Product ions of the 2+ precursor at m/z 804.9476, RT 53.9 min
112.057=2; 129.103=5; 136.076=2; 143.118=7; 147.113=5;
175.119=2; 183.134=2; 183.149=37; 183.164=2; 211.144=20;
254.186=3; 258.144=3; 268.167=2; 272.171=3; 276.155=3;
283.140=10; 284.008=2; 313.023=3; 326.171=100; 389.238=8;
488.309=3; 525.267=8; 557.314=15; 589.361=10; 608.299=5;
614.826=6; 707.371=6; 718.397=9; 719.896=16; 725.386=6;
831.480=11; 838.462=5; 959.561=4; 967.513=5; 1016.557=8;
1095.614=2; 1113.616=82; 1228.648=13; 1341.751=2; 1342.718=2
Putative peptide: AVPLDPGQLETVLEK (near certain, 99%)
PTMs: none
Chemical formula: C72H121N17O24
Calculated monoisotopic mass: 1607.8770 Da
Error: +2.2 ppm
Share of listed intensity explained: 88%
Bond coverage: 12 of 14
Observed mass: 1607.881 Da
Residues whose order the peaks leave open: A1-V2, G7-Q8
Marked peaks:
m/z 147.113: y1
m/z 276.155: y2
m/z 389.238: y3
m/z 488.309: y4
m/z 589.361: y5
m/z 718.397: y6
m/z 831.480: y7
m/z 1016.557: y9
m/z 1113.616: y10
m/z 557.314: y10^2
m/z 1228.648: y11
m/z 614.826: y11^2
m/z 1341.751: y12
m/z 719.896: y13^2
m/z 268.167: b3
m/z 129.103: y1-H2O
m/z 258.144: y2-H2O
m/z 1095.614: y10-H2O
m/z 143.118: a2
m/z 183.149: PL-CO internal
m/z 211.144: PL internal
m/z 283.140: PGQ internal
m/z 326.171: PLD internal
m/z 525.267: PGQLE internal

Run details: Organism(s): Homo sapiens. Peptides were fragmented with HCD.